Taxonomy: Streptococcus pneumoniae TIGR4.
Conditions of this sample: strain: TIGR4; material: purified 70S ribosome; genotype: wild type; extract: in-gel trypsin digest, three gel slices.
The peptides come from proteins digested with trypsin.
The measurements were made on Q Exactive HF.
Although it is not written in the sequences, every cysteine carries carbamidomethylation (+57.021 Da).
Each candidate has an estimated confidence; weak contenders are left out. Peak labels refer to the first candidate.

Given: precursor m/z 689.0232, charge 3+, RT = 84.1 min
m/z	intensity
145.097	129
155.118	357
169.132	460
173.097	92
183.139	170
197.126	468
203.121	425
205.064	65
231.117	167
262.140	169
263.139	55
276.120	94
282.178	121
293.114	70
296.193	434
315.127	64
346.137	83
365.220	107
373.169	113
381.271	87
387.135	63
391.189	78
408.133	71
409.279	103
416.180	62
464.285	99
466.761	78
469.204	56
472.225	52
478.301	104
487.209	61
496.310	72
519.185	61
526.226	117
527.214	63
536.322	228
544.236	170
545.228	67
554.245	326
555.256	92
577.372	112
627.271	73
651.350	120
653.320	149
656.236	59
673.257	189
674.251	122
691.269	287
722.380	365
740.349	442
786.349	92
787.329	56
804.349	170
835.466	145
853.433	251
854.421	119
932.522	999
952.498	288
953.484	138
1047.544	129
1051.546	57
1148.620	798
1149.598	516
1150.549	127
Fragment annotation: 262.140 is y2, 391.189 is y3, 554.245 is y4, 653.320 is y5, 740.349 is y6, 853.433 is y7, 952.498 is y8, 1148.620 is y10, 416.180 is b4, 487.209 is b5, 544.236 is b6, 691.269 is b7, 804.349 is b8, 373.169 is y3-H2O, 469.204 is b5-H2O, 526.226 is b6-H2O, 527.214 is b6-NH3, 627.271 is b7-CH4SO, 673.257 is b7-H2O, 674.251 is b7-NH3, 786.349 is b8-H2O, 787.329 is b8-NH3, 145.097 is a2, 315.127 is int(ADQ), 409.279 is int(IPVV), 496.310 is int(PVVIS)
Possible identities:
1. TADQAGM(+15.99)IIPVVISVYEDK (prob. 99%)
Elemental formula: C91H149N21O31S
Calculated mass: 2064.0449 Da
Residues whose order the peaks leave open: T1-Q4, P10-V11, D18-K19
Probable second peptide in the scan: VMTDPIADFLTR/2 at m/z 689.86, with 231.117 is b2, 536.322 is y4, 651.350 is y5, 722.380 is y6, 835.466 is y7, 932.522 is y8, 1047.544 is y9